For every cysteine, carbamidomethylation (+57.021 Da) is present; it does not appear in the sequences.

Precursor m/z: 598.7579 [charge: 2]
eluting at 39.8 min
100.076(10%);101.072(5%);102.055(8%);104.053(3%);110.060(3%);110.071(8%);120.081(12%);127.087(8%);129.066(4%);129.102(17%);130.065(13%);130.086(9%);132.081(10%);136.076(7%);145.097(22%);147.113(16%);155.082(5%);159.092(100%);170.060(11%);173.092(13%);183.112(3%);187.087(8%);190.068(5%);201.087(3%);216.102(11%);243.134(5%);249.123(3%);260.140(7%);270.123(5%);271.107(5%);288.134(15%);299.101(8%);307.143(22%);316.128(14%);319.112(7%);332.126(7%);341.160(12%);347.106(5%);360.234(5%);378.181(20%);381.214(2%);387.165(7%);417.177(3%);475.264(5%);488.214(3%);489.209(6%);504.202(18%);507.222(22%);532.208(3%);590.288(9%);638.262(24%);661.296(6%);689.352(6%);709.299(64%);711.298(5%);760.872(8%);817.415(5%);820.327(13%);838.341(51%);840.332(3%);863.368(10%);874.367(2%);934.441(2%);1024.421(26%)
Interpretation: ATWEAMEACK, probability 0.99
Molecular formula: C50H77N13O17S2
Error: +0.9 ppm
Explained intensity: 71%
Protein: Aldo-keto reductase family 1 member D1 (AKR1D1, P51857)
Protein positions: 149-158
Protein's organism: Homo sapiens
Observed mass: 1195.501 Da
Matched peaks:
102.055,imm(E)
104.053,imm(M)
129.102,y1-H2O
130.086,y1-NH3
145.097,a2
147.113,y1
155.082,b2-H2O
159.092,imm(W)
173.092,b2
201.087,internal EA
260.140,internal TW-CO
270.123,internal TW-H2O
288.134,internal TW
307.143,y2
316.128,internal WE
332.126,internal EAM
341.160,b3-H2O
378.181,y3
387.165,internal WEA
417.177,internal TWE
488.214,b4
489.209,y4-H2O
504.202,y8-NH3^2
507.222,y4
638.262,y5
709.299,y6
820.327,y7-H2O
838.341,y7
1024.421,y8

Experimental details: Derived from Homo sapiens. Recorded for this sample: method: Q Exactive, LC-MS/MS. Tandem mass spectra were obtained by HCD.